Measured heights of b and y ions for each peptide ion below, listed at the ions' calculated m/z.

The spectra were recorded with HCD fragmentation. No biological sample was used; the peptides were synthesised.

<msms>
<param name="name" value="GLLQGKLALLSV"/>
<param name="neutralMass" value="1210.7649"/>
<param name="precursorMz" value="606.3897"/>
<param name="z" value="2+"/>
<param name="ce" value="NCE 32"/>
<masses>118.0863 171.1128 205.1183 284.1969 318.2024 391.2502 412.2554 447.7922 469.2769 547.8502 710.4559 781.4930 800.5240 894.5771 928.5826 1007.6612 1041.6666</masses>
<heights>18 17 100 17 8 6 5 4 3 2 15 38 19 65 12 26 4</heights>
<annotation>"y1" "b2" "y2" "b3" "y3" "b8 2+" "b4" "b9 2+" "b5" "b11 2+" "b7" "b8" "y8" "b9" "y9" "b10" "y10"</annotation>
</msms>

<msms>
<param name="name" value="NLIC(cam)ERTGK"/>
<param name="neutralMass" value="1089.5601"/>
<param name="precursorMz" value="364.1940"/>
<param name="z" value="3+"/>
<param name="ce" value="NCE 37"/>
<masses>147.1128 204.1343 228.1343 231.1452 295.6665 305.1819 375.6818 432.2238 461.2831 590.3256 750.3563</masses>
<heights>31 23 6 6 8 13 48 2 22 39 100</heights>
<annotation>"y1" "y2" "b2" "y4 2+" "y5 2+" "y3" "y6 2+" "y7 2+" "y4" "y5" "y6"</annotation>
</msms>

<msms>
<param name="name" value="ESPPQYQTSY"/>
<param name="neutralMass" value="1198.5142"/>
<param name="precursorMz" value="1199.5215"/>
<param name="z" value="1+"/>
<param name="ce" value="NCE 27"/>
<masses>498.2195 539.2460 661.2828 702.3093 830.3679 886.3941 931.4156 983.4469 1018.4476</masses>
<heights>1 2 1 8 7 6 4 100 2</heights>
<annotation>"y4" "b5" "y5" "b6" "b7" "y7" "b8" "y8" "b9"</annotation>
</msms>